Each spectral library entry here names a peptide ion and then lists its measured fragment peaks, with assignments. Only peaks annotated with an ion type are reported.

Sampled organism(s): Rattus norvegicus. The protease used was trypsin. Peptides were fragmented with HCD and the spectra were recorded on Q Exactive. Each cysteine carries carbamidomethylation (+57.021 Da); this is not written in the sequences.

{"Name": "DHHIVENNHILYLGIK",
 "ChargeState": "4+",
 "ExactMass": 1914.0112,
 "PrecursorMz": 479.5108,
 "m_z": [147.113,253.092,260.197,317.218,372.140,390.152,430.300,503.234,593.369,706.449,819.527,959.426],
 "RelativeIntensity": [77,55,19,50,56,100,31,40,32,69,17,26],
 "annotation": ["y1","b2","y2","y3","b3-H2O","b3","y4","b4","y5","y6","y7","b8"]}
Match confidence: confident, 99%